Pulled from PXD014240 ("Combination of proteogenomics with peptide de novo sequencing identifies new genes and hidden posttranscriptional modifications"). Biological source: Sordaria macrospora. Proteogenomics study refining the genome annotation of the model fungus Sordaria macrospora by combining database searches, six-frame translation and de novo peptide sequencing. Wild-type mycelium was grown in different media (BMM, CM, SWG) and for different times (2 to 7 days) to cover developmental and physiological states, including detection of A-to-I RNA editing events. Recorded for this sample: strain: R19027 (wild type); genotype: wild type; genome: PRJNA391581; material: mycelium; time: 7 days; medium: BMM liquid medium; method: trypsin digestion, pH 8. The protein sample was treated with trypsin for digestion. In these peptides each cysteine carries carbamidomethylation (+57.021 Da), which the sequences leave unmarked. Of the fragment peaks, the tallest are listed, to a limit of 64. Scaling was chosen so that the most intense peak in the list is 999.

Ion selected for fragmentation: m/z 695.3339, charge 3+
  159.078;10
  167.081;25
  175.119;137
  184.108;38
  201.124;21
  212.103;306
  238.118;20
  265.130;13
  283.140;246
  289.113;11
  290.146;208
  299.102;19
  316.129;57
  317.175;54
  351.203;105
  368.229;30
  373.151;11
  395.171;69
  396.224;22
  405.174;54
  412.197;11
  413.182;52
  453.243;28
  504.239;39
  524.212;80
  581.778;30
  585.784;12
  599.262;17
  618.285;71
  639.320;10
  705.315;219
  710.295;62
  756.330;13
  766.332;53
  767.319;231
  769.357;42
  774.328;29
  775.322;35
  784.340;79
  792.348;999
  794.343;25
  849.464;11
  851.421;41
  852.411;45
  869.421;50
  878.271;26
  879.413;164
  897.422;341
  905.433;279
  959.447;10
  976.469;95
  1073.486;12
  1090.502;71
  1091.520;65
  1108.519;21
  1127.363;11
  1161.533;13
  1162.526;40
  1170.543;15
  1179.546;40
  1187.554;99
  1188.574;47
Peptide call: QPWEWGIPNAISSNVDDR [99%]
PTMs: none
Monoisotopic mass: 2082.9759 Da
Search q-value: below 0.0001
Protein match: beta-glucosidase (SMACR_08511, A0A8S8ZT55)
Residues: 313-330
Taxon: Sordaria macrospora
Interpreted peaks:
mz,ion
175.119,y1
184.108,PN-CO internal
201.124,IS internal
212.103,PN internal
283.140,PNA internal
289.113,SSN internal
290.146,y2
316.129,WE internal
373.151,EWG internal
395.171,b3-NH3
396.224,IPNA internal
405.174,y3
412.197,b3
413.182,PWE internal
504.239,y4
524.212,b4-NH3
599.262,PWEW internal
618.285,y5
705.315,y6
710.295,b5-NH3
766.332,b6-H2O
767.319,b6-NH3
774.328,y7-H2O
775.322,y7-NH3
784.340,b6
792.348,y7
879.413,b7-H2O
897.422,b7
905.433,y8
959.447,y9-NH3
976.469,y9
1073.486,y10-NH3
1090.502,y10
1108.519,b9
1161.533,b10-H2O
1162.526,b10-NH3
1170.543,y11-NH3
1179.546,b10
1187.554,y11